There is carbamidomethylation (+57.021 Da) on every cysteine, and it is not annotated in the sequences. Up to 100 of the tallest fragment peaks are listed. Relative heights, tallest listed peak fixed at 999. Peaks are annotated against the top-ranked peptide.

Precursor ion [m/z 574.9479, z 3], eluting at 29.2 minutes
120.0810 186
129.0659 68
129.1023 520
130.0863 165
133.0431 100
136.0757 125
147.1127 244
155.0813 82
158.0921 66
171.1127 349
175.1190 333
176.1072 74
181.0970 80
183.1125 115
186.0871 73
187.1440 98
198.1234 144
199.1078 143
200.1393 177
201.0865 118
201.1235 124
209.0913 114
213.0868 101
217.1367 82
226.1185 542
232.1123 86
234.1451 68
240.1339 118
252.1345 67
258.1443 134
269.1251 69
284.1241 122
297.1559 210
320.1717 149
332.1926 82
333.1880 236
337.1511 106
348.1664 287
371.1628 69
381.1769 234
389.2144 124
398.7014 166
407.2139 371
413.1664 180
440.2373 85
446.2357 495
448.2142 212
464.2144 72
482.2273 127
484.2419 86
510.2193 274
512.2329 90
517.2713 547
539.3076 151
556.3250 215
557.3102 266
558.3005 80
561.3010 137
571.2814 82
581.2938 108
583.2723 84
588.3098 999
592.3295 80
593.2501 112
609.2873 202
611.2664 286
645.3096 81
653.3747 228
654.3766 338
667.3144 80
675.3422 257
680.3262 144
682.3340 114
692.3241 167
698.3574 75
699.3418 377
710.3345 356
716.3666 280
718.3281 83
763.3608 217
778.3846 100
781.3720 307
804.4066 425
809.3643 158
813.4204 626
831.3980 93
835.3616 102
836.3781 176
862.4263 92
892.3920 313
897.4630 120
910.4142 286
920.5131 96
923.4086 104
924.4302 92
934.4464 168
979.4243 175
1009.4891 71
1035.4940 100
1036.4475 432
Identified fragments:
* 129.0659 = internal AG
* 129.1023 = y1-H2O
* 130.0863 = y1-NH3
* 147.1127 = y1
* 155.0813 = internal PG
* 158.0921 = internal GQ-CO
* 171.1127 = a2
* 181.0970 = b2-H2O
* 186.0871 = internal GQ
* 198.1234 = internal PQ-CO
* 199.1078 = b2
* 201.0865 = internal AE
* 226.1185 = internal PQ
* 252.1345 = internal PPG
* 258.1443 = y2-NH3
* 284.1241 = internal PGE
* 297.1559 = internal PQA
* 332.1926 = y3
* 381.1769 = internal PPGE
* 389.2144 = y4
* 398.7014 = y9-NH3++
* 407.2139 = y9++
* 413.1664 = internal PGEE
* 446.2357 = y5
* 464.2144 = b5-H2O
* 482.2273 = b5
* 510.2193 = internal PPGEE
* 512.2329 = internal PGEEV
* 517.2713 = y6
* 571.2814 = y7-NH3
* 583.2723 = a6
* 588.3098 = y7
* 593.2501 = b6-H2O
* 609.2873 = internal PPGEEV
* 611.2664 = b6
* 692.3241 = b7-H2O
* 699.3418 = y8-NH3
* 710.3345 = b7
* 716.3666 = y8
* 763.3608 = b8-H2O
* 781.3720 = b8
* 813.4204 = y9
* 910.4142 = b9
Ranking: {"TPPGEEVAEPQAAGGGQK": "confident, 99%"}
Modifications: none
Elemental formula: C72H115N21O28
Calculated mass: 1721.8220 Da
Error: -0.1 ppm
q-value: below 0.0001
Source protein: C-type natriuretic peptide (NPPC, P56283)
Precursor neutral mass: 1721.822 Da

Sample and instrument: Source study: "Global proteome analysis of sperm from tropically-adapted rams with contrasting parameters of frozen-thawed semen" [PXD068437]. Sample from Ovis aries. Sample conditions: strain: hair sheep. Digested with trypsin. These spectra were measured on Q Exactive Plus.